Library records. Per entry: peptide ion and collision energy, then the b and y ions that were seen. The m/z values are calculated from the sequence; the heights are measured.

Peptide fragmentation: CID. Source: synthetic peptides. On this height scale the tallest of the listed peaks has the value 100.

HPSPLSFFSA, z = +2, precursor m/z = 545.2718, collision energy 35
177.09 15 y2
235.12 11 b2
322.15 2 b3
324.16 13 y3
383.70 2 b7^2+
419.20 1 b4
457.23 27 b8^2+
471.22 16 y4
500.75 100 b9^2+
532.29 7 b5
558.26 6 y5
619.32 16 b6
766.39 33 b7
768.39 2 y7
855.42 2 y8
913.46 55 b8
1000.49 3 b9

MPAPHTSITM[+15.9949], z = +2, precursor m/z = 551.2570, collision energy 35
166.05 22 y1
229.10 6 b2
267.10 68 y2
300.14 26 b3
318.15 1 b6^2+
353.17 1 y6^2+
361.67 1 b7^2+
380.18 7 y3
397.19 1 b4
418.21 3 b8^2+
437.21 12 y8^2+
467.22 14 y4
468.73 11 b9^2+
485.74 100 y9^2+
534.25 31 b5
568.26 13 y5
635.30 12 b6
705.32 6 y6
722.33 9 b7
802.38 36 y7
835.41 70 b8
873.41 28 y8
936.46 65 b9
970.47 43 y9

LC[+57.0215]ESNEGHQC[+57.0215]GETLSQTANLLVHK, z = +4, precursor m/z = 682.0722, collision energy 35
248.67 1 y4^2+
265.50 1 y7^3+
274.12 6 b2
284.17 1 y2
299.18 1 y8^3+
305.21 1 y5^2+
362.23 1 y6^2+
383.24 1 y3
403.16 2 b3
408.58 1 y11^3+
442.26 1 y12^3+
464.18 2 b8^2+
485.27 1 y13^3+
496.32 3 y4
504.28 1 y14^3+
512.30 1 y9^2+
528.21 1 b9^2+
555.82 2 y10^2+
600.31 2 y16^3+
604.24 1 b5
609.41 1 y5
612.36 1 y11^2+
645.99 1 y17^3+
662.88 2 y12^2+
665.00 12 y18^3+
708.02 2 y19^3+
723.45 4 y6
733.28 3 b6
746.03 3 y20^3+
751.79 3 b13^2+
755.91 2 y14^2+
790.30 1 b7
794.49 5 y7
808.33 2 b14^2+
818.06 100 y22^3+
835.93 2 y15^2+
851.84 1 b15^2+
860.39 3 b23^3+
895.54 3 y8
899.96 2 y16^2+
915.87 1 b16^2+
927.36 1 b8
1001.92 1 b18^2+
1023.59 1 y9
1061.52 1 y19^2+
1110.63 2 y10
1115.48 1 b20^2+
1118.54 1 y20^2+
1215.45 1 b10
1223.71 1 y11
1290.08 1 b23^2+
1324.76 1 y12
1401.52 1 b12
1615.65 1 b14

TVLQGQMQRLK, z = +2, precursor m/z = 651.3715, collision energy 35
201.12 6 b2
260.20 2 y2
314.21 5 b3
338.20 1 y5^2+
402.23 1 y6^2+
416.30 11 y3
430.74 4 y7^2+
442.27 2 b4
494.77 14 y8^2+
499.29 3 b5
521.78 9 b9^2+
544.36 12 y4
551.31 100 y9^2+
578.32 4 b10^2+
600.85 9 y10^2+
627.35 3 b6
675.40 16 y5
758.39 2 b7
803.46 11 y6
860.48 50 y7
886.45 1 b8
988.54 21 y8
1042.55 6 b9
1101.62 14 y9
1155.63 11 b10

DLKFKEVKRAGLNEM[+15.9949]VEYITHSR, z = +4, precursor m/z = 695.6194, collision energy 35
200.11 2 y3^2+
205.12 1 y5^3+
211.46 1 b5^3+
229.12 4 b2
250.63 2 y4^2+
254.48 1 b6^3+
259.47 1 y6^3+
262.15 17 y2
287.50 1 b7^3+
302.49 1 y7^3+
307.17 3 y5^2+
330.20 1 b8^3+
335.51 1 y8^3+
357.21 12 b3
381.21 3 b6^2+
382.23 2 b9^3+
388.71 10 y6^2+
399.21 11 y3
427.54 1 y10^3+
453.23 5 y7^2+
465.55 3 y11^3+
494.79 2 b8^2+
500.26 39 y4
500.63 39 b13^3+
502.76 4 y8^2+
503.25 3 y12^3+
504.28 6 b4
522.25 2 y13^3+
543.64 7 b14^3+
545.93 3 y14^3+
572.85 5 b9^2+
576.28 10 y9^2+
592.65 32 b15^3+
597.97 4 y15^3+
608.36 6 b10^2+
613.34 50 y5
625.68 18 b16^3+
632.38 6 b5
636.87 12 b11^2+
640.66 5 y16^3+
640.80 5 y10^2+
668.69 35 b17^3+
673.69 55 y17^3+
693.42 1 b12^2+
716.70 5 y18^3+
723.05 24 b18^3+
750.44 9 b13^2+
754.36 5 y12^2+
759.40 19 y19^3+
760.74 11 b19^3+
761.42 29 b6
776.40 39 y6
782.87 6 y13^2+
794.42 8 b20^3+
808.42 100 y20^3+
814.96 15 b14^2+
818.39 4 y14^2+
840.11 6 b21^3+
860.49 4 b7
869.12 5 b22^3+
888.48 27 b15^2+
888.81 27 y22^3+
896.44 4 y15^2+
905.45 30 y7
938.01 20 b16^2+
960.49 2 y16^2+
988.58 3 b8
1002.53 28 b17^2+
1004.52 8 y8
1010.03 2 y17^2+
1074.55 2 y18^2+
1084.06 16 b18^2+
1138.59 1 y19^2+
1144.68 1 b9
1151.55 1 y9
1191.13 3 b20^2+
1215.72 1 b10
1259.66 1 b21^2+
1272.74 1 b11
1276.18 1 y21^2+
1303.18 1 b22^2+
1332.72 1 y22^2+
1385.83 1 b12
1394.64 1 y11

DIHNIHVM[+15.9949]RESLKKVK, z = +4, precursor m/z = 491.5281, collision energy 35
147.11 1 y1
229.12 6 b2
234.83 1 y6^3+
244.13 3 b6^3+
246.18 1 y2
277.15 1 b7^3+
277.85 1 y7^3+
297.16 1 b5^2+
308.23 1 y5^2+
326.16 1 b8^3+
329.88 1 y8^3+
351.75 8 y6^2+
365.69 14 b6^2+
366.18 14 b3
374.28 1 y3
378.89 1 y9^3+
411.92 3 y10^3+
415.22 3 b7^2+
416.27 1 y7^2+
421.21 2 b10^3+
450.22 3 b11^3+
457.60 2 y11^3+
480.22 12 b4
494.32 1 y8^2+
495.30 1 y12^3+
502.37 1 y4
530.61 6 b13^3+
533.31 16 y13^3+
567.84 9 y9^2+
573.31 100 b14^3+
579.00 2 y14^3+
593.30 3 b5
606.33 21 b15^3+
617.37 11 y10^2+
631.31 3 b10^2+
674.82 1 b11^2+
685.90 4 y11^2+
702.49 1 y6
730.36 2 b6
731.37 1 b12^2+
742.44 1 y12^2+
795.41 5 b13^2+
799.46 4 y13^2+
829.43 1 b7
831.53 1 y7
924.54 1 y15^2+
987.63 1 y8
1233.73 1 y10
1461.73 1 b12

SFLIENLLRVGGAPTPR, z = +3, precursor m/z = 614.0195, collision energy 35
175.12 1 y1
187.11 1 y3^2+
235.11 9 b2
235.64 9 y4^2+
271.16 1 y5^2+
272.17 2 y2
328.18 1 y7^2+
348.19 7 b3
373.22 1 y3
377.71 2 y8^2+
455.76 11 y9^2+
461.28 5 b4
470.27 74 y4
512.31 14 y10^2+
541.31 8 y5
543.82 37 b9^2+
568.85 3 y11^2+
590.32 10 b5
593.35 13 b10^2+
598.33 50 y6
621.86 28 b11^2+
625.87 5 y12^2+
650.37 29 b12^2+
655.35 30 y7
685.89 100 b13^2+
690.39 28 y13^2+
704.36 1 b6
734.42 2 b14^2+
746.93 30 y14^2+
754.42 26 y8
784.94 3 b15^2+
803.48 33 y15^2+
817.45 4 b7
833.47 1 b16^2+
910.52 1 y9
930.53 4 b8
1023.61 1 y10
1086.63 5 b9
1136.69 1 y11
1185.70 1 b10
1242.72 1 b11
1299.74 1 b12
1370.78 2 b13

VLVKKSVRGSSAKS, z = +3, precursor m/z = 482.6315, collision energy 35
213.16 12 b2
220.67 1 b4^2+
234.14 2 y2
240.13 1 y5^2+
284.71 1 b5^2+
305.18 1 y3
312.23 3 b3
328.23 1 b6^2+
346.69 1 y7^2+
377.76 2 b7^2+
392.21 1 y4
396.22 2 y8^2+
439.74 9 y9^2+
440.32 2 b4
455.81 4 b8^2+
503.79 22 y10^2+
527.84 1 b10^2+
536.27 2 y6
567.83 22 y11^2+
568.42 9 b5
571.36 5 b11^2+
606.87 100 b12^2+
617.37 40 y12^2+
655.45 3 b6
670.92 56 b13^2+
673.91 9 y13^2+
692.37 1 y7
754.52 1 b7
791.44 1 y8
878.47 1 y9
910.62 1 b8
967.64 1 b9
1006.56 1 y10
1212.74 1 b12

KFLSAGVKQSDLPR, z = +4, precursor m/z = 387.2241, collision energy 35
136.59 3 y2^2+
175.12 12 y1
193.13 3 y3^2+
195.13 1 b3^2+
238.65 2 b4^2+
250.65 1 y4^2+
272.17 61 y2
274.17 3 b5^2+
276.17 1 b2
277.84 1 b8^3+
281.83 1 y7^3+
294.16 3 y5^2+
302.68 7 b6^2+
314.85 3 y8^3+
320.53 2 b9^3+
333.86 18 y9^3+
352.21 8 b7^2+
357.54 7 y10^3+
358.19 4 y6^2+
386.55 1 y11^3+
387.88 1 b11^3+
389.25 1 b3
416.26 4 b8^2+
422.24 10 y7^2+
424.24 1 y12^3+
425.57 24 b12^3+
471.77 10 y8^2+
473.26 5 y13^3+
476.29 7 b4
480.29 6 b9^2+
500.28 40 y4
523.80 6 b10^2+
535.80 5 y10^2+
547.32 14 b5
579.32 1 y11^2+
581.32 100 b11^2+
587.31 1 y5
604.35 6 b6
637.86 4 b12^2+
686.39 1 b13^2+
703.41 1 b7
709.39 1 y13^2+
715.37 1 y6
831.51 1 b8
843.47 1 y7

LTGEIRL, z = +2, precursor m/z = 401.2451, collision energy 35
132.10 1 y1
215.14 35 b2
272.16 1 b3
288.20 9 y2
294.18 1 y5^2+
335.70 6 b6^2+
344.70 3 y6^2+
514.29 1 b5
530.33 3 y4
587.35 100 y5
670.39 4 b6
688.40 14 y6

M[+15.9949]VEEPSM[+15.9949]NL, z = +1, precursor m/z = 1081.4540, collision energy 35
376.15 1 b3
393.18 1 y3
480.21 2 y4
505.20 2 b4
577.27 100 y5
602.25 1 b5
689.28 4 b6
706.31 16 y6
835.35 9 y7
836.32 13 b7
934.42 1 y8
950.36 16 b8